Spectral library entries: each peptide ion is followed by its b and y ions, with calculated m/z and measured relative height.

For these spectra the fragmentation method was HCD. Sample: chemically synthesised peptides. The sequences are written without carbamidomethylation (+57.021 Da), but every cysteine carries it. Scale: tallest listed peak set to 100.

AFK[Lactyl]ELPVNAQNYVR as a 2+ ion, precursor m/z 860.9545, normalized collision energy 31
175.1190=6 y1+
219.1128=4 b2+
274.1874=2 y2+
419.2289=33 b3+
437.2507=2 y3+
530.7803=3 y9++
548.2715=15 b4+
551.2936=3 y4+
587.3224=3 y10++
661.3555=4 b5+
679.3522=3 y5+
724.3644=1 b12++
750.3893=6 y6+
751.9017=1 y12++
758.4083=1 b6+
857.4767=1 b7+
864.4323=10 y7+
963.5007=3 y8+
971.5197=1 b8+
1042.5568=2 b9+
1060.5535=100 y9+
1173.6375=18 y10+
1284.6583=1 b11+
1302.6801=16 y11+
1502.7961=1 y12+

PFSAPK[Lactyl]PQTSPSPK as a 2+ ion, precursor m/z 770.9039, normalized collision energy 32
147.1128=6 y1+
244.1656=28 y2+
245.1284=61 b2+
331.1976=2 y3+
332.1605=56 b3+
403.1976=26 b4+
421.2243=2 y8++
428.2504=18 y4+
500.2504=4 b5+
515.2824=14 y5+
521.2824=2 y9++
557.2824=1 b10++
569.8088=41 y10++
605.3273=4 y11++
616.3301=9 y6+
649.3248=1 b12++
700.3665=6 b6+
722.3776=1 y13++
744.3887=4 y7+
797.4192=2 b7+
841.4414=100 y8+
925.4778=1 b8+
1026.5255=1 b9+
1041.5575=7 y9+
1113.5575=1 b10+
1138.6102=100 y10+
1209.6473=21 y11+
1296.6794=29 y12+
1443.7478=4 y13+

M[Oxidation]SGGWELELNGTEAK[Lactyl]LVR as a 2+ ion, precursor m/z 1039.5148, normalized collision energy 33
175.1190=65 y1+
235.0747=19 b2+
274.1874=19 y2+
349.1176=18 b4+
387.2714=19 y3+
587.3875=16 y4+
945.5364=69 y8+
1059.5793=66 y9+
1172.6633=86 y10+
1301.7059=100 y11+
1414.7900=80 y12+
1543.8326=48 y13+
1729.9119=13 y14+

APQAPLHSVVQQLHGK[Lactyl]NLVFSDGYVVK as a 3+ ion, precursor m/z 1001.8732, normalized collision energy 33
147.1128=62 y1+
169.0972=18 b2+
173.1284=7 y3++
246.1812=72 y2+
297.1557=100 b3+
345.2496=37 y3+
368.1928=70 b4+
465.2456=6 b5+
508.3130=9 y4+
564.8116=6 b11++
565.3344=62 y5+
578.3297=12 b6+
680.3614=12 y6+
715.3886=18 b7+
767.3934=21 y7+
802.4206=10 b8+
817.9305=13 y14++
882.4812=14 b16++
901.4890=17 b9+
914.4618=50 y8+
939.5027=36 b17++
996.0447=30 b18++
1000.5574=18 b10+
1013.5302=24 y9+
1045.5789=49 b19++
1119.1132=9 b20++
1126.6143=11 y10+
1128.6160=18 b11+
1145.1155=22 y20++
1213.6450=19 y21++
1220.1426=11 b22++
1240.6572=25 y11+
1248.6533=25 b23++
1256.6746=19 b12+
1318.7134=22 y23++
1330.1849=13 b24++
1369.7587=26 b13+
1379.7192=7 b25++
1440.7733=12 y12+
1497.7948=43 y13+
1634.8536=19 y14+

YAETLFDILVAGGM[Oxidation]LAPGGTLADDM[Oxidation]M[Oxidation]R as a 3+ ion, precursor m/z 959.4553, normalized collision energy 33
175.1190=13 y1+
235.1077=19 b2+
364.1503=11 b3+
465.1980=7 b4+
469.1898=10 y3+
578.2820=9 b5+
584.2167=12 y4+
598.2578=39 y11++
633.7763=4 y12++
699.2437=12 y5+
725.3505=3 b6+
770.2808=21 y6+
840.3774=12 b7+
883.3648=10 y7+
953.4615=15 b8+
984.4125=3 y8+
1041.4340=7 y9+
1066.5455=18 b9+
1098.4554=11 y10+
1165.6140=9 b10+
1195.5082=100 y11+
1266.5453=11 y12+
1350.6940=4 b13+
1379.6294=4 y13+

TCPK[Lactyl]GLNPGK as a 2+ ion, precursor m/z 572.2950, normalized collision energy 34
147.1128=9 y1+
204.1343=6 y2+
301.1870=34 y3+
393.2294=1 y7++
415.2299=11 y4+
441.7558=55 y8++
528.3140=3 y5+
585.3355=26 y6+
616.2759=1 b5+
785.4516=11 y7+
882.5043=100 y8+

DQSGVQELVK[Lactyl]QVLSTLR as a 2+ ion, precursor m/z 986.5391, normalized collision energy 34
175.1190=100 y1+
244.0928=14 b2+
288.2030=10 y2+
389.2507=6 y3+
476.2827=14 y4+
589.3668=9 y5+
688.4352=6 y6+
816.4938=11 y7+
1016.6099=24 y8+
1115.6783=22 y9+
1228.7623=15 y10+
1357.8049=11 y11+
1485.8635=18 y12+
1641.9534=5 y14+

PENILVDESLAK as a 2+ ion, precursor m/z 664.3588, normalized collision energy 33
147.1128=47 y1+
218.1499=40 y2+
331.2340=14 y3+
341.1456=17 b3+
418.2660=67 y4+
547.3086=100 y5+
781.4091=6 b7+

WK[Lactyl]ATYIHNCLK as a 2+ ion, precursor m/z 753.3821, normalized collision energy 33
147.1128=52 y1+
260.1969=14 y2+
387.2027=100 b2+
458.2398=43 b3+